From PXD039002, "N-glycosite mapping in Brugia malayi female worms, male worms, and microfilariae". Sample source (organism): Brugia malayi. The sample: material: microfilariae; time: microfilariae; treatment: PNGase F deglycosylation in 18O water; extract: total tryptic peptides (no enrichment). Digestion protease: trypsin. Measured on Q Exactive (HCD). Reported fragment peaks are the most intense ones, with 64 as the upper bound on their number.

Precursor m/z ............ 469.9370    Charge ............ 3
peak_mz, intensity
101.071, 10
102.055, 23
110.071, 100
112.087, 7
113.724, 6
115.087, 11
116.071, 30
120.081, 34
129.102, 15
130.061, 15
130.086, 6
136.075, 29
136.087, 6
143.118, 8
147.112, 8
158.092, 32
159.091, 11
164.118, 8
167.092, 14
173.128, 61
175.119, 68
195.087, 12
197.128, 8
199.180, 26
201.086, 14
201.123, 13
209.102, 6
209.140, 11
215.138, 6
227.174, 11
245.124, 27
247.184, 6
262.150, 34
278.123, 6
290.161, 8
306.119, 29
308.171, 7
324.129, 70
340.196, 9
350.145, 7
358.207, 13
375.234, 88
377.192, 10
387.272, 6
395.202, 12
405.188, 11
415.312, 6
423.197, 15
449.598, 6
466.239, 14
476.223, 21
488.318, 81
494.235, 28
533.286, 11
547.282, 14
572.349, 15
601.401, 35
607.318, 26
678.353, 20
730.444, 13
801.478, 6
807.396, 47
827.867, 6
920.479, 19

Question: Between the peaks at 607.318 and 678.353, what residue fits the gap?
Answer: The peaks are 71.035 apart, matching alanine (A) with residue mass 71.037.

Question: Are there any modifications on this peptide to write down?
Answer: No, nothing to report.

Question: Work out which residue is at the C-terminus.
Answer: Residue: arginine (R).

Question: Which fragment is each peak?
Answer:
110.07  imm. H
375.23  y3
488.32  y4
324.13  b3
175.12  y1
173.13  int(LS-CO)
807.40  b8
601.40  y5
262.15  y2
158.09  y1-NH3
306.12  b3-H2O
494.24  b5
245.12  y2-NH3
199.18  int(LL-CO)
607.32  b6
102.06  a1
476.22  b5-H2O
678.35  b7
920.48  b9
423.20  b4
167.09  int(GH-CO)
201.09  int(AE)
466.24  a5
358.21  y3-NH3
730.44  y6
201.12  int(LS)
395.20  a4
195.09  int(GH)
405.19  b4-H2O
227.17  int(LL)
112.09  imm. R-NH3
308.17  int(HVA)
801.48  y7

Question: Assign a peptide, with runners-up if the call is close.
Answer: EGHVAIAELLLSR - 99%

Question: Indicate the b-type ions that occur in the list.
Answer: b3, b4, b5, b6, b7, b8 and b9.